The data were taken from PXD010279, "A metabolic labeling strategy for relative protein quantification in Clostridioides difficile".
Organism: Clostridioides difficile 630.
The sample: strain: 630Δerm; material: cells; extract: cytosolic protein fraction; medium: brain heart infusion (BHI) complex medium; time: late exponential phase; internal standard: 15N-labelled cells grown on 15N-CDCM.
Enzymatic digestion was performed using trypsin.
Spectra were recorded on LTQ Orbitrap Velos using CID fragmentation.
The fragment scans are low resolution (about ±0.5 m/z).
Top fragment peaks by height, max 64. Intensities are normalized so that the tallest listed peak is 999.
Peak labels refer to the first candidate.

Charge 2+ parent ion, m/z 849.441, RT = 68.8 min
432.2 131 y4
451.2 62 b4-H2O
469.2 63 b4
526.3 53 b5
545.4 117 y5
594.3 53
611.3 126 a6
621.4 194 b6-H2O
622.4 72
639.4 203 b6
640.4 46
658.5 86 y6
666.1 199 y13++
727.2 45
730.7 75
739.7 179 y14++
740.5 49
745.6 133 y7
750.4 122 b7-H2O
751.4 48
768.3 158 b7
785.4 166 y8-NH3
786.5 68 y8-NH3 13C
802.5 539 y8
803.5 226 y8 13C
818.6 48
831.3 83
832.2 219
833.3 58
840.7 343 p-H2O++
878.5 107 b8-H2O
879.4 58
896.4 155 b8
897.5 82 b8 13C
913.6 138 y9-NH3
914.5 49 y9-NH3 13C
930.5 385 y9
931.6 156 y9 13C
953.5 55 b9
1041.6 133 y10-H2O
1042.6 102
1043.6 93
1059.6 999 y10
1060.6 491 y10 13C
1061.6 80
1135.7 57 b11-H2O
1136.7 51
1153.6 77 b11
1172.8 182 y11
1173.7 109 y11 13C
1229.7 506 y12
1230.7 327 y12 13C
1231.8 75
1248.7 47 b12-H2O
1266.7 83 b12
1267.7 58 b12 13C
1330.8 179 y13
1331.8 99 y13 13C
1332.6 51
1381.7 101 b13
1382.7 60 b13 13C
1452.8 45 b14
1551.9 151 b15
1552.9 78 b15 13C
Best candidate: YGFTGIEQGSILDAVK, probability 99%
Explained intensity: 86%
Cleavages seen: 14 of 15
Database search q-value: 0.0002
From protein: DUF3866 family protein (CD630_12190, Q18B83)
Position in protein: 224-239
Precursor neutral mass: 1696.867 Da
Order taken from the database: Y1-G2